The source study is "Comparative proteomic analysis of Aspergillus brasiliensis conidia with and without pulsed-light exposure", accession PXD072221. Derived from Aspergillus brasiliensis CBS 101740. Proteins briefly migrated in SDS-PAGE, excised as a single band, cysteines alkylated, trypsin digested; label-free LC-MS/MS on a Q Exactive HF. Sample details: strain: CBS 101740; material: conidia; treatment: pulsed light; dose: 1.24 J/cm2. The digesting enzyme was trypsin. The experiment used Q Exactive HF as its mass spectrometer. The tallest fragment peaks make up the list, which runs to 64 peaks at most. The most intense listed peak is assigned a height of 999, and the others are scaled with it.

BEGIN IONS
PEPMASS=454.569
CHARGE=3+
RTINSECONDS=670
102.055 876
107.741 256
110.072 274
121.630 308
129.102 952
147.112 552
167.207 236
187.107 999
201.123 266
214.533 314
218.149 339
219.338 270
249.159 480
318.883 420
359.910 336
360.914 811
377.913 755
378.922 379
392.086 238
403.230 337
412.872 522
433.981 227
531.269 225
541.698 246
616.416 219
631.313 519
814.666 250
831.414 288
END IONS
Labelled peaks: 147.112 -> y1 +K, 218.149 -> y2 +A, 403.230 -> y4 +NA, 831.414 -> y8, 531.269 -> b5, 129.102 -> y1-H2O, 201.123 -> y2-NH3, 102.055 -> immonium E
ID: KLDSSAEEVNAAK, 90%
Formula: C56H96N16O23
Calculated mass: 1360.6834 Da
Backbone bonds with an ion: 4 of 12
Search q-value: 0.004